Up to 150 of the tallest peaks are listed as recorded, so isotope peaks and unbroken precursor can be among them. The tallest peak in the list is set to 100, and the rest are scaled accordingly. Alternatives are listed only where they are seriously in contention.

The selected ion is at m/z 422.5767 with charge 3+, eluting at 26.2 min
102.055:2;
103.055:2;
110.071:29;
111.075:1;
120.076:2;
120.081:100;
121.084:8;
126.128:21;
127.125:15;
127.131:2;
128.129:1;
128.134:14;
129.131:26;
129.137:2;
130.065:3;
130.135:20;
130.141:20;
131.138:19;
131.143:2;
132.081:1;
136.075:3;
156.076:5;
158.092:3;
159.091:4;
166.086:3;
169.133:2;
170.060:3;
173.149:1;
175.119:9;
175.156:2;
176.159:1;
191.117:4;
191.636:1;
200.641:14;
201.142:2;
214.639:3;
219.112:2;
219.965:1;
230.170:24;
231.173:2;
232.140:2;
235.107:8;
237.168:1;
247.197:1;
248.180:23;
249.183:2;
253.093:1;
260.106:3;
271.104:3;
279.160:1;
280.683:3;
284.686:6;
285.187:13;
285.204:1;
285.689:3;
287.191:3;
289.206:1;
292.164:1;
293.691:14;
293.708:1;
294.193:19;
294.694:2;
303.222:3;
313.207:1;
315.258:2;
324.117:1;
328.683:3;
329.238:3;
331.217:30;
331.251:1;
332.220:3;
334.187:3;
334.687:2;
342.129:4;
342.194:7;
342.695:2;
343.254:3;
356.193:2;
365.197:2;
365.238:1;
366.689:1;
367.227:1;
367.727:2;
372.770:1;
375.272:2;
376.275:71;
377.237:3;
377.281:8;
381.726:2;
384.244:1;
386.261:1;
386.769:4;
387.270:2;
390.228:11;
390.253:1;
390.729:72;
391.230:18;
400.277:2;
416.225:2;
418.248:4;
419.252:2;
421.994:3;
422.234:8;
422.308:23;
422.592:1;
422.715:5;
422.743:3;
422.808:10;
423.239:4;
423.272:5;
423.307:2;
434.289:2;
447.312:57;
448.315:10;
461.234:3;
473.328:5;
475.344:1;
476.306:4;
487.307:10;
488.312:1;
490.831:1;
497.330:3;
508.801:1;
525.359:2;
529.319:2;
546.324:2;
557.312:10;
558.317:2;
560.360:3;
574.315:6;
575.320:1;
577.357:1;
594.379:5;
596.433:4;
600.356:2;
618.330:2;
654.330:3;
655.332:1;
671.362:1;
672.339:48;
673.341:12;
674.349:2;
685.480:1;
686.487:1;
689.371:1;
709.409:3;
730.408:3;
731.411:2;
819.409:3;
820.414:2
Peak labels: 102.055 -> imm E; 120.081 -> imm F; 121.084 -> imm F 13C; 126.128 -> reporter; 127.125 -> reporter; 127.131 -> reporter; 128.129 -> reporter; 128.134 -> reporter; 129.131 -> reporter; 129.137 -> reporter; 130.135 -> reporter; 130.141 -> reporter; 131.138 -> reporter; 131.143 -> reporter; 191.117 -> internal FA-28; 219.112 -> internal FA; 230.170 -> cleaved tag; 231.173 -> cleaved tag 13C; 303.222 -> a1; 324.117 -> internal PED-18; 331.217 -> b1; 332.220 -> b1 13C; 342.129 -> internal PED; 376.275 -> y1; 377.281 -> y1 13C; 400.277 -> a2; 447.312 -> y2; 448.315 -> y2 13C; 529.319 -> a3; 557.312 -> b3; 558.317 -> b3 13C; 577.357 -> y3-17; 594.379 -> y3; 654.330 -> b4-18; 655.332 -> b4-18 13C; 672.339 -> b4; 673.341 -> b4 13C; 674.349 -> b4 13C2; 709.409 -> y4; 819.409 -> b5; 820.414 -> b5 13C
Assignment: [+229.1629]-TPEDFAK[+229.1629] (near certain, 99%)
Chemical formula: C52[13C]8H94N10[15N]2O17; Precursor error: +1.1 ppm; Intensity explained: 53%; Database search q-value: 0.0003; Neutral mass: 1264.708 Da; Order not fixed by the main ion series: P2-E3

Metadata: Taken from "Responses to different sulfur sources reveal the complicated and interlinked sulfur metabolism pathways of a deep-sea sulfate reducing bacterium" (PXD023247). Origin (species): Oceanidesulfovibrio marinus. The sample: run type: fraction series; strain: CS1; material: cells. The peptides come from proteins digested with trypsin. Spectra were acquired by HCD fragmentation; the instrument was Q Exactive Plus.